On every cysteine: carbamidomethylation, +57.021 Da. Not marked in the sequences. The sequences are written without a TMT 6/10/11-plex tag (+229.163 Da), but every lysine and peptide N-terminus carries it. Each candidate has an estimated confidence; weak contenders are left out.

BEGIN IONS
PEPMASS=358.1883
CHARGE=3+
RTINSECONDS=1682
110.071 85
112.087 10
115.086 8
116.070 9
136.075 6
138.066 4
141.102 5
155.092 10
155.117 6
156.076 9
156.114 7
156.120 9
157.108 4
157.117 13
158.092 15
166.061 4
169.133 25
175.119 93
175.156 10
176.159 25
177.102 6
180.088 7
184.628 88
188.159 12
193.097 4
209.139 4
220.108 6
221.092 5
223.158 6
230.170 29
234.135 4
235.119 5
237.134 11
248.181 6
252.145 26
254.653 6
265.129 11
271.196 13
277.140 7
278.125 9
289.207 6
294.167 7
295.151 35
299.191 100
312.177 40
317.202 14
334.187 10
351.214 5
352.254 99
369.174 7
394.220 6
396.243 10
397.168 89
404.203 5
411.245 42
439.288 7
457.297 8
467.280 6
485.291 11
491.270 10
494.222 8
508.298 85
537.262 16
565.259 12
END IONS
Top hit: S(ph)PAPVHR - 0.99
Elemental formula: C41[13C]4H75N13[15N]O14P
Calculated mass: 1071.5429 Da
Cleavages seen: 6 of 6
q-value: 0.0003
Protein: Eukaryotic translation initiation factor 4E transporter (EIF4ENIF1, Q9NRA8)
Peak labels:
imm H: 110.071
imm R-NH3: 112.087
y1-H2O: 157.108
y1-NH3: 158.092
y1: 175.119
internal VH-CO: 209.139
intact tag: 230.170
internal VH: 237.134
y4++: 254.653
y2-H2O: 294.167
y2-NH3: 295.151
y2: 312.177
internal PVH: 334.187
a1: 369.174
y3-NH3: 394.220
b2-H3PO4: 396.243
b1: 397.168
y3: 411.245
b3-H3PO4: 467.280
y4-NH3: 491.270
b2: 494.222
y4: 508.298
a3: 537.262
b3: 565.259

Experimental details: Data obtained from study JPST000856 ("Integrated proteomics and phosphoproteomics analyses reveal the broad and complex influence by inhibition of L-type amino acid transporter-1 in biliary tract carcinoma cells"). Biological source: Homo sapiens. Sample conditions: strain: KKU-100; material: biliary tract cancer cells; extract: IMAC phosphopeptide enrichment. Proteolysis: trypsin. Source instrument: Q Exactive.